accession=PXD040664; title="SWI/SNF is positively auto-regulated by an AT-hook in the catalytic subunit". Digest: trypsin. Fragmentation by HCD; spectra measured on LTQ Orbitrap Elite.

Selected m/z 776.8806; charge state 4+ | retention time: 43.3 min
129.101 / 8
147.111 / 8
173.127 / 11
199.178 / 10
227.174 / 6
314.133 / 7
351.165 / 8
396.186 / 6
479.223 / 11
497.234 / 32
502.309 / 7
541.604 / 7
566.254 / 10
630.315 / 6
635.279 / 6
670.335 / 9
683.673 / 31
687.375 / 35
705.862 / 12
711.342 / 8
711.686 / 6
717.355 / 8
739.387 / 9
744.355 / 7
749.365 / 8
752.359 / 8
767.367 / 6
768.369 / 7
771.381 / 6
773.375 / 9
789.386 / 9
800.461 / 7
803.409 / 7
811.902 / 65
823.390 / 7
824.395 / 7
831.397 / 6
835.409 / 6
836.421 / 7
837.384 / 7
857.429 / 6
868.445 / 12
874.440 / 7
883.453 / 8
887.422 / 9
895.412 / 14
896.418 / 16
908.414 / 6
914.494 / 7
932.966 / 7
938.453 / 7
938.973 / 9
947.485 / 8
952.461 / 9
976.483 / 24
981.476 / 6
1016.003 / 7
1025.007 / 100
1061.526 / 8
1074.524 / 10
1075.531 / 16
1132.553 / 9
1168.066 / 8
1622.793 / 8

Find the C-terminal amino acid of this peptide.
Lysine (K)

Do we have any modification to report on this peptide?
Yes, the following: cyclisation to pyroglutamate on the N-terminus.

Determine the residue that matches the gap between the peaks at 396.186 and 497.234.
The step is 101.048; threonine (T) has residue mass 101.048 and matches it.

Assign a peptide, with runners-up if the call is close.
(-17.03)-QLGNTSSVANTPSEIPDAHKAEQEDIIEK
Confidence: 99%
Competing matches: none close

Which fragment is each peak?
129.101 -> y1-H2O | 147.111 -> y1 | 199.178 -> internal-II-CO | 227.174 -> internal-II | 314.133 -> internal-PSE | 396.186 -> b4 | 479.223 -> b5-H2O | 497.234 -> b5 | 541.604 -> y14(3+) | 566.254 -> b6-H2O | 683.673 -> y18(3+) | 705.862 -> y12(2+) | 717.355 -> y19(3+) | 744.355 -> b22(3+) | 752.359 -> b8-H2O | 811.902 -> y14(2+) | 823.390 -> b9-H2O | 824.395 -> b9-H2O M+1 | 857.429 -> y7-NH3 | 868.445 -> y15(2+) | 932.966 -> y16(2+) | 976.483 -> y17(2+) | 1025.007 -> y18(2+) | 1074.524 -> y9 | 1075.531 -> y19(2+) | 1132.553 -> y20(2+) | 1168.066 -> y21(2+) | 1622.793 -> y14

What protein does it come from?
SWI/SNF complex subunit SWI3 (SWI3, P32591), residues 225 to 253.

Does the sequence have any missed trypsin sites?
1 in total, after K20.

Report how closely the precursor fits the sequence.
Error -0.4 ppm vs. calculated m/z 776.8809.

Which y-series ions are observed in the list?
y1, y9, y12, y14, y15, y16, y17, y18, y19, y20 and y21.